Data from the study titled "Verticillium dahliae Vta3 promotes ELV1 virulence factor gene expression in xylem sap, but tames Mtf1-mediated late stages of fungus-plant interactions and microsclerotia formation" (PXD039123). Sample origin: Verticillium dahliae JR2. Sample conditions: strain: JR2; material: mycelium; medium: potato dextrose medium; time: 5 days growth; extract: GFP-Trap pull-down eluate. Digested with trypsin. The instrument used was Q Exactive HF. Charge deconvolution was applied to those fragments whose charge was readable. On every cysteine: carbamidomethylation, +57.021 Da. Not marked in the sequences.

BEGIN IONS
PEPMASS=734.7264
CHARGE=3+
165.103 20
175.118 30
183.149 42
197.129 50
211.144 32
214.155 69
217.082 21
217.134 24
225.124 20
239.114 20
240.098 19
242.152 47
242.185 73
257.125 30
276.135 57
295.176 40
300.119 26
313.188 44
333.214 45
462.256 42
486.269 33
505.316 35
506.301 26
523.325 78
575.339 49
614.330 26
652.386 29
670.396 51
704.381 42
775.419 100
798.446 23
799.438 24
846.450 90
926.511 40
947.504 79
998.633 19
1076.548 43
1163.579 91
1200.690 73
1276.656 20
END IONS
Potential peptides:
  QIAPLFQQLSETAAEIESVK - 99%
PTMs: none; Chemical formula: C98H160N24O33; Theoretical neutral mass: 2201.1580 Da; Precursor mass error: -0.3 ppm; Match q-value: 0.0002; Measured neutral mass: 2201.157 Da
Ion assignments: y7 = 775.419, y11 = 1163.579, y8 = 846.450, y9 = 947.504, b5 = 523.325, a2 = 214.155, internal-FQ = 276.135, b6 = 670.396, y5 = 575.339, b2 = 242.152, y3 = 333.214, b3 = 313.188, y10 = 1076.548, y4 = 462.256, internal-PL-CO = 183.149, y6 = 704.381, b3-H2O = 295.176, b8 = 926.511, b5-H2O = 505.316, internal-PLFQ = 486.269, internal-PL = 211.144, internal-QQ = 257.125, b6-H2O = 652.386, b5-NH3 = 506.301, internal-PLFQQ = 614.330, b7 = 798.446, internal-SE = 217.082, b2-NH3 = 225.124, y12 = 1276.656